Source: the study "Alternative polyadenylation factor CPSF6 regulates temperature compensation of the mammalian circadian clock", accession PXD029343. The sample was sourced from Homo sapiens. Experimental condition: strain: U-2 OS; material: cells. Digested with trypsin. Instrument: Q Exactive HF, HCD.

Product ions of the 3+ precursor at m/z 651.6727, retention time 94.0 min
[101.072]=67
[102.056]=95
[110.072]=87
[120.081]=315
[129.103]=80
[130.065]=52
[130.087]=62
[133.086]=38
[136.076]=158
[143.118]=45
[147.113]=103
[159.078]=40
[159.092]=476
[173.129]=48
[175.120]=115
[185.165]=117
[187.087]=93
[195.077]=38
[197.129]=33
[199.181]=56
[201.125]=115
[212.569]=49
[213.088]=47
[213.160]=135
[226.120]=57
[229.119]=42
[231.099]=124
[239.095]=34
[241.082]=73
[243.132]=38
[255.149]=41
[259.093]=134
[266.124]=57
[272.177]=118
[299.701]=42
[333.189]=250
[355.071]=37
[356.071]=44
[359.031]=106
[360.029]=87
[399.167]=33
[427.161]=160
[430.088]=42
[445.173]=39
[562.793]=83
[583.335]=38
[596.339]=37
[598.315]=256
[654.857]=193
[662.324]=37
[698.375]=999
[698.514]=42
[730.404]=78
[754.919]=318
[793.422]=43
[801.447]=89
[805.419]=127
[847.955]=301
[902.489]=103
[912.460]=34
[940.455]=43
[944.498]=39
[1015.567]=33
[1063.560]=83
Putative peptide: EEWISLAYRPFLDASR (99%)
Monoisotopic mass: 1951.9792 Da; Mass error: +8.7 ppm; Matched intensity: 64%; Bonds covered: 9 of 15; Protein match: Alpha-1,2-mannosyltransferase ALG9 (ALG9, Q9H6U8); Position in protein: 556-571; Organism: Homo sapiens; Precursor neutral mass: 1951.996 Da; Stretches of unproven order: Y8-R9, P10-D13, A14-S15
Ion assignments: y_12(2+) = 698.375; W immonium = 159.092; y_13(2+) = 754.919; F immonium = 120.081; y_14(2+) = 847.955; y_10(2+) = 598.315; y_3 = 333.189; y_11(2+) = 654.857; b_3-H2O = 427.161; Y immonium = 136.076; b_2 = 259.093; y_7 = 805.419; a_2 = 231.099; y_1 = 175.120; int. IS = 201.125; a_1 = 102.056; y_9(2+) = 562.793; b_2-H2O = 241.082; int. IS-CO = 173.129; int. LD = 229.119; int. AS = 159.078; b_3 = 445.173; y_8-NH3 = 944.498